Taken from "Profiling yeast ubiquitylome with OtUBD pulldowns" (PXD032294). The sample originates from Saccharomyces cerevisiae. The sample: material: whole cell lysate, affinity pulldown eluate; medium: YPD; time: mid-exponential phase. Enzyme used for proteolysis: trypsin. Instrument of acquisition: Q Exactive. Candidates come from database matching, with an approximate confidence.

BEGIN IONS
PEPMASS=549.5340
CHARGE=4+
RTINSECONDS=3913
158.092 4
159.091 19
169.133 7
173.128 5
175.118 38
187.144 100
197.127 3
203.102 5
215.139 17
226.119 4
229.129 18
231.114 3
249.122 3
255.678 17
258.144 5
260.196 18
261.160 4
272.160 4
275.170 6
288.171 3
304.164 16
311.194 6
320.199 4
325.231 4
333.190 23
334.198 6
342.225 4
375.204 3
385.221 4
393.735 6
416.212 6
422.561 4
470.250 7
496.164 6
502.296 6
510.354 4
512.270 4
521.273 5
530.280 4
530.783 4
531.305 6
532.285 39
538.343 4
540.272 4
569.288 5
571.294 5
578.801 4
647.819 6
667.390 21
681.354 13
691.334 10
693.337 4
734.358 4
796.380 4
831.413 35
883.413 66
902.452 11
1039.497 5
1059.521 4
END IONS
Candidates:
#1 GKRPVEFSTGPHAPYTHWK (confidence 99%)
Mods: none; Molecular formula: C102H147N29O26; Calculated monoisotopic mass: 2194.1072 Da; Precursor mass error: -0.1 ppm; Matched intensity: 30%; Cleavages seen: 13 of 18; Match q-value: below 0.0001; From protein: Protein arginine N-methyltransferase 1 (HMT1, P38074); Protein's organism: Saccharomyces cerevisiae; Residues the ladder does not order: G1-R3, P4-V5, T9-G10, W18-K19
Matched peaks: 159.091: imm W, 261.160: b5-NH3(2+), 272.160: b7(3+), 333.190: y2, 334.198: b6(2+), 342.225: b3, 416.212: y6(2+), 470.250: y3, 510.354: a5, 521.273: b10-H2O(2+), 530.280: b10(2+), 530.783: b10(2+) 13C, 538.343: b5, 571.294: y4, 578.801: b11(2+), 647.819: y11(2+), 667.390: b6, 691.334: y12(2+), 734.358: y5, 831.413: y6, 902.452: y7, 1039.497: y8